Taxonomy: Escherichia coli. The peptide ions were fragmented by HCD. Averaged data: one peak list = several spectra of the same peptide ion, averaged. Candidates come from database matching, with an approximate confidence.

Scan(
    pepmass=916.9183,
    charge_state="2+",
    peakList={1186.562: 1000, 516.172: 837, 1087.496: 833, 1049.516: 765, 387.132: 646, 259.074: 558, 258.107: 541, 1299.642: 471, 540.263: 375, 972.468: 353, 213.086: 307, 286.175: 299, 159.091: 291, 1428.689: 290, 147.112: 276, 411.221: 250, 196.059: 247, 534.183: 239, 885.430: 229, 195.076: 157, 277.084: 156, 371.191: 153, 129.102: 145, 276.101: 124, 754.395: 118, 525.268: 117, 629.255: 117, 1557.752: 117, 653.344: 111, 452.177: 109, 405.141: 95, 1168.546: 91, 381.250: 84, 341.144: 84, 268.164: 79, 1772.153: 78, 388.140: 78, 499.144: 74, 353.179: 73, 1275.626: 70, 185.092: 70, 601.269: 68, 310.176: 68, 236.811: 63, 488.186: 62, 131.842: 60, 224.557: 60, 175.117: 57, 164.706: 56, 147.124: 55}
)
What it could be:
1) EM(+15.99)QEIVDSMTIETYK [near certain, 99%]
Mods: oxidation on M2
Monoisotopic mass: 1831.8220 Da
Backbone bonds with an ion: 13 of 14
Protein's organism: Escherichia coli
Order not shown by the fragments: E1-M2
Ion assignments: 147.112 (y(1)); 310.176 (y(2)); 411.221 (y(3)); 540.263 (y(4)); 653.344 (y(5)); 754.395 (y(6)); 885.430 (y(7)); 972.468 (y(8)); 1087.496 (y(9)); 1186.562 (y(10)); 1299.642 (y(11)); 1428.689 (y(12)); 277.084 (b(2)); 405.141 (b(3)); 534.183 (b(4)); 129.102 (y(1)-H2O); 1168.546 (y(10)-H2O); 213.086 (b(2)-CH4SO); 259.074 (b(2)-H2O); 341.144 (b(3)-CH4SO); 387.132 (b(3)-H2O); 516.172 (b(4)-H2O); 629.255 (b(5)-H2O); 258.107 (int QE); 276.101 (int M(+15.99)Q); 353.179 (int QEI-H2O); 371.191 (int QEI); 388.140 (b(3)-H2O iso1)